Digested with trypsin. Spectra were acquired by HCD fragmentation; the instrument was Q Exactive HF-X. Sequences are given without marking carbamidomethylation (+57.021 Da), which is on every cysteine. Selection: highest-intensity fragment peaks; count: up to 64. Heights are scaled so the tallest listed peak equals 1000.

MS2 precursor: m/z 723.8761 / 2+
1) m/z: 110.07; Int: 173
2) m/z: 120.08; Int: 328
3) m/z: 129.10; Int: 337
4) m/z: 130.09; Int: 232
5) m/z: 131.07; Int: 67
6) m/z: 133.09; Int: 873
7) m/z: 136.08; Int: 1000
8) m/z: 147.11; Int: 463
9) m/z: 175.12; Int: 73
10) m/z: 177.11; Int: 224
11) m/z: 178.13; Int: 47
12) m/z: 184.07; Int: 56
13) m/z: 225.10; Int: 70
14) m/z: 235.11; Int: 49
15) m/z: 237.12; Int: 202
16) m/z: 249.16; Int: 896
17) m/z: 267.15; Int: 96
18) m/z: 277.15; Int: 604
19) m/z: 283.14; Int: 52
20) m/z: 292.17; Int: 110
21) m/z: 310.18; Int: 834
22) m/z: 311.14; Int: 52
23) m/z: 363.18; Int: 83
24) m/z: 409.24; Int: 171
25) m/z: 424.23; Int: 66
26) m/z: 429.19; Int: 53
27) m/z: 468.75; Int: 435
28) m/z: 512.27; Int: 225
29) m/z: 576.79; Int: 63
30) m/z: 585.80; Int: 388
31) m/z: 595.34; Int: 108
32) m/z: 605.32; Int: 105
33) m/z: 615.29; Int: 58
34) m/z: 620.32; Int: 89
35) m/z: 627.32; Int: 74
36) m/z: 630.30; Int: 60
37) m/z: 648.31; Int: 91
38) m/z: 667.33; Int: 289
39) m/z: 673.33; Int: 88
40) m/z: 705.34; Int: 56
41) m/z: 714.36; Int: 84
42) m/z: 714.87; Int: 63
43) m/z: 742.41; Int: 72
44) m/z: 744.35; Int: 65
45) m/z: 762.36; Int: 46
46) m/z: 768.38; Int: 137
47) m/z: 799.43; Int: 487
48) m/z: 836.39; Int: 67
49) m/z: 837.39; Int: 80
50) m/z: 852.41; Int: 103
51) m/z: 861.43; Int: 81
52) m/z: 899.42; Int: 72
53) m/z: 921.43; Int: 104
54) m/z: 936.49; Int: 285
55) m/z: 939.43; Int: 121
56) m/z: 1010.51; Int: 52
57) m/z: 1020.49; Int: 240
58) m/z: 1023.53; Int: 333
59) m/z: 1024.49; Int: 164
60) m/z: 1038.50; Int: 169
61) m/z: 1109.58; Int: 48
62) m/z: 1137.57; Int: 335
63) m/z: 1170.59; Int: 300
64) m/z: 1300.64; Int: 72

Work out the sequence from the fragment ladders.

In neutral form, the 2+ precursor at m/z 723.8761 has a mass of 1445.738 Da.

The y ladder begins at 19.018 (water plus a proton) and is read from the C-terminus:
y1 147.11: +128.09 = K
y2 310.18: +163.07 = Y
y3 409.24: +99.06 = V
y5 595.34: +186.10 = a gap that may be S + V (this step gives no order)
y6 742.41: +147.07 = F
y7 799.43: +57.02 = G
y8 936.49: +137.06 = H
y9 1023.53: +87.04 = S
y10 1170.59: +147.06 = F
Between the last y ion and the whole peptide (MH+): 276.15 = a gap that may be L/I + Y (this step gives no order)

b ions, from the N-terminus, starting at a proton (1.007):
b2 277.15: +276.14 = a gap that may be L/I + Y (this step gives no order)
b3 424.23: +147.08 = F
b5 648.31: +224.08 = a gap that may be H + S (this step gives no order)
b6 705.34: +57.03 = G
b7 852.41: +147.07 = F
b8 939.43: +87.02 = S
b9 1038.50: +99.07 = V
b10 1137.57: +99.07 = V
b11 1300.64: +163.07 = Y
Going from the last b ion to the whole peptide (MH+ minus water): 128.09 = K

So far the sequence reads <gap 276.14>FSHGFSVVYK, with masses in place of the unread parts.

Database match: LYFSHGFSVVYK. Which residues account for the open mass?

276.14 = LY (calculated 276.147)
Peptide mass: 1445.734 Da (calculated).

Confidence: 99%
Assigned peaks: 110.07 = imm(H), 120.08 = imm(F), 129.10 = y(1)-H2O, 130.09 = y(1)-NH3, 136.08 = imm(Y), 147.11 = y(1), 225.10 = internal SH, 235.11 = internal FS, 249.16 = a(2), 277.15 = b(2), 283.14 = internal YF-CO, 292.17 = y(2)-H2O, 310.18 = y(2), 311.14 = internal YF, 409.24 = y(3), 424.23 = b(3), 429.19 = internal FSHG, 468.75 = y(8)++, 512.27 = y(9)++, 576.79 = y(10)-H2O++, 585.80 = y(10)++, 595.34 = y(5), 620.32 = a(5), 630.30 = b(5)-H2O, 648.31 = b(5), 667.33 = y(11)++, 705.34 = b(6), 714.87 = precursor-H2O++, 742.41 = y(6), 799.43 = y(7), 852.41 = b(7), 921.43 = b(8)-H2O, 936.49 = y(8), 939.43 = b(8), 1010.51 = a(9), 1020.49 = b(9)-H2O, 1023.53 = y(9), 1038.50 = b(9), 1109.58 = a(10), 1137.57 = b(10), 1170.59 = y(10), 1300.64 = b(11)